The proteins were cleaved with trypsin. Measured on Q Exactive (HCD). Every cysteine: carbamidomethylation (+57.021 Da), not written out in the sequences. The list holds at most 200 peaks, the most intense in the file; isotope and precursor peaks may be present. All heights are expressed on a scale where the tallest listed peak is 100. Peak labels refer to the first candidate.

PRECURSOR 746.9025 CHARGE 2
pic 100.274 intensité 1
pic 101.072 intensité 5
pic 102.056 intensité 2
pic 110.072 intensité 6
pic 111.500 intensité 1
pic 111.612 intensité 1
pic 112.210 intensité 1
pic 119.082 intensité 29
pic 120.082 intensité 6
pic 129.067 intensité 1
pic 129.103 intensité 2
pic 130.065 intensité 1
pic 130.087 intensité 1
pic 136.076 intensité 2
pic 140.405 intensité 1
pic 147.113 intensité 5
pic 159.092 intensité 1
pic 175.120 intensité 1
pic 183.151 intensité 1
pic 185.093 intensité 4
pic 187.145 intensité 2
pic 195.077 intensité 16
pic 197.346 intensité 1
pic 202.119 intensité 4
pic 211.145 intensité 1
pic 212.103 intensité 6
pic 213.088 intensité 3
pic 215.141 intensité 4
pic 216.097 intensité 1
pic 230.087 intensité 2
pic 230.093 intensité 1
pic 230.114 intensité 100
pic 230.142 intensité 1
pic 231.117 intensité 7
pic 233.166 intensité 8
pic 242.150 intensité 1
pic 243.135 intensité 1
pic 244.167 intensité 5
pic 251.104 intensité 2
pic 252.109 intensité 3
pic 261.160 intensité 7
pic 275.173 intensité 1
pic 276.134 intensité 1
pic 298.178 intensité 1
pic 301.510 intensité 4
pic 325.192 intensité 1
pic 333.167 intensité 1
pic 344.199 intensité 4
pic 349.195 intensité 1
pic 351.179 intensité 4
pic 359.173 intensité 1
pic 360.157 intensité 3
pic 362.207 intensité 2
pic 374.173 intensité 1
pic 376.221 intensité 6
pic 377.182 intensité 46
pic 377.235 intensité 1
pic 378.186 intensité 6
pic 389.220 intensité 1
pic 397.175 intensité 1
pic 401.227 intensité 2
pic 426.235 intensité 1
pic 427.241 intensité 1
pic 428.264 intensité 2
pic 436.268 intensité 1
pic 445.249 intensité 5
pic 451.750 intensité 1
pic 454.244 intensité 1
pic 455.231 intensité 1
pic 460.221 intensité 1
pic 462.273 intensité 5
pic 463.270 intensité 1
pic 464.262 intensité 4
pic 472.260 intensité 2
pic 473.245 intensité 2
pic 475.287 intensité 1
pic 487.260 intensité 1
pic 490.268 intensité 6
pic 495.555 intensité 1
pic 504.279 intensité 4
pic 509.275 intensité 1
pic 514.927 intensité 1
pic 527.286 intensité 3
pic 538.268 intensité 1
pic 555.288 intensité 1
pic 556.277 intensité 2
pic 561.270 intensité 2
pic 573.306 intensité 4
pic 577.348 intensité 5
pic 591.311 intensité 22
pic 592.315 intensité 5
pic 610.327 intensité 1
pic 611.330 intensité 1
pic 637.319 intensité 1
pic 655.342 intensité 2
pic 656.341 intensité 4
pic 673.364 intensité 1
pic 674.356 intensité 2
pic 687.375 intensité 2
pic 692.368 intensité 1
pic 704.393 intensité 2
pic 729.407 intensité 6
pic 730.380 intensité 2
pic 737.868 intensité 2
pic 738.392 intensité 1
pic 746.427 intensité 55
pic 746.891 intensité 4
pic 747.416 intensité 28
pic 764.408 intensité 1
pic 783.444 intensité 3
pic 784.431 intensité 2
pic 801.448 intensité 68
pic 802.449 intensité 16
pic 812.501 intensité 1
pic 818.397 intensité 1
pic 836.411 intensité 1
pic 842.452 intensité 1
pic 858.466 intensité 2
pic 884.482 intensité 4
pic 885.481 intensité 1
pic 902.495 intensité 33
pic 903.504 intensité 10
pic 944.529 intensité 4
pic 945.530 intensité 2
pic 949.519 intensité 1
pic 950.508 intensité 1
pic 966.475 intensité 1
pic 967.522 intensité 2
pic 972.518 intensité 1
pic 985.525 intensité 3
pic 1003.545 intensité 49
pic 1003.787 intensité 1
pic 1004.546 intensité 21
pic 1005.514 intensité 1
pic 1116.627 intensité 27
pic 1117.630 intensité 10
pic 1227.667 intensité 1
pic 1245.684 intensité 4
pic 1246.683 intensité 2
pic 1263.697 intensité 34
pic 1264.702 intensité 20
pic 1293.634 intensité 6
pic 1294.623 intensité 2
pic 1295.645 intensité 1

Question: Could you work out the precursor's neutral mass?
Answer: The neutral mass is 1491.790 Da, from (m/z − 1.00728) × 2.

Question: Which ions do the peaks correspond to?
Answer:
y1 +K 147.113
y2 +Q 275.173
y3 +T 376.221
y4 +Q 504.279
y6 +IS 704.393
y7 +P 801.448
y7++ 401.227
y8++ +T 451.750
y9 +T 1003.545
y10 +L 1116.627
y11 +F 1263.697
b2 +TQ 230.114
b3 +F 377.182
b4 +L 490.268
b5 +T 591.311
b6 +T 692.368
b8 +PI 902.495
y1-H2O 129.103
y1-NH3 130.087
y6-NH3 687.375
y7-H2O 783.444
y9-H2O 985.525
y11-H2O 1245.684
b2-H2O 212.103
b2-NH3 213.088
b3-H2O 359.173
b3-NH3 360.157
b4-H2O 472.260
b4-NH3 473.245
b5-H2O 573.306
b6-H2O 674.356
b8-H2O 884.482
a2 202.119
a4 462.273
p-NH3++ 738.392
int PI-CO 183.151
int LT-CO 187.145
int PI 211.145
int LT 215.141
int SQ 216.097
int FL-CO 233.166
int FL 261.160
int QF 276.134
int PIS 298.178
int FLT-H2O 344.199
int FLT 362.207
int QFL 389.220
int PISQ 426.235
int PISQT 527.286
int PISQTQ 655.342
imm. Q 101.072
imm. F 120.082
b2 isotope 231.117
b3 isotope 378.186
b5 isotope 592.315
y7 isotope 802.449
b8-H2O isotope 885.481
b8 isotope 903.504
y9 isotope 1004.546
y10 isotope 1117.630
y11-H2O isotope 1246.683
y11 isotope 1264.702

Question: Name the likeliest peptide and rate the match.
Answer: {"TQFLTTPISQTQK": "confident"}

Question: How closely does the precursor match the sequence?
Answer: Referenced to the computed m/z of 746.9039, the error is -1.9 ppm.

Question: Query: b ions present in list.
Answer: b2, b3, b4, b5, b6 and b8.

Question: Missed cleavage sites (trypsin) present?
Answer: No missed sites.